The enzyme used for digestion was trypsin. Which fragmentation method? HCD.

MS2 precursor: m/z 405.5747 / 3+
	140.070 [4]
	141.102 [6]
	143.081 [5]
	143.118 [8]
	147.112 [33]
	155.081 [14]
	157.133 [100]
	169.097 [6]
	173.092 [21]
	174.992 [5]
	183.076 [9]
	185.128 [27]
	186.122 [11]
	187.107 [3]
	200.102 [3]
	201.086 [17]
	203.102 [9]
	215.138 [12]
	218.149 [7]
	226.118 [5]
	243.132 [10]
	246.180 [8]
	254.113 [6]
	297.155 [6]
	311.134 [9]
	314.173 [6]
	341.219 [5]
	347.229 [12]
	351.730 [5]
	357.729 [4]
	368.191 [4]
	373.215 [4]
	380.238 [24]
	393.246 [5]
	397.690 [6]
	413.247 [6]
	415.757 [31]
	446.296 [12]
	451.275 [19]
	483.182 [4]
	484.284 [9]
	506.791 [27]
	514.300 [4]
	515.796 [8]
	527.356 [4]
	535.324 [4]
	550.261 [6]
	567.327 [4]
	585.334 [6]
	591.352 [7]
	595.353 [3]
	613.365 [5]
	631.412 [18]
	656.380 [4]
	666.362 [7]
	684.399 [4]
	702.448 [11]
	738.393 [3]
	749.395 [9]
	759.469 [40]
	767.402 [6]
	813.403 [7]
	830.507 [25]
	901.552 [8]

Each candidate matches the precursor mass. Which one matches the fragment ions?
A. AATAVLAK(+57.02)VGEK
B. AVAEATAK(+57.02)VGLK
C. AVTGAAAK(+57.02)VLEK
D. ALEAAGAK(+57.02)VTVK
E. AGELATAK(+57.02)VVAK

Best fit: D
Ion types: b and y; matched: 2 for A, 1 for B, 1 for C, 16 for D and 2 for E.

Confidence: very likely
Fragment ions:
- 157.133: a2
- 759.469: y7
- 147.112: y1
- 415.757: y8^2
- 185.128: b2
- 506.791: y10-H2O^2
- 830.507: y8
- 380.238: y7^2
- 173.092: internal-EA-CO
- 451.275: y9^2
- 631.412: y5
- 201.086: internal-EA
- 215.138: y4-NH3^2
- 446.296: y4
- 347.229: y3
- 702.448: y6
- 243.132: internal-LE
- 183.076: internal-EA-H2O
- 246.180: y2
- 515.796: y10^2
- 901.552: y9
- 413.247: internal-GAK(+57.02)V
- 314.173: b3
- 143.081: internal-AA
- 351.730: y6^2
- 200.102: internal-AAG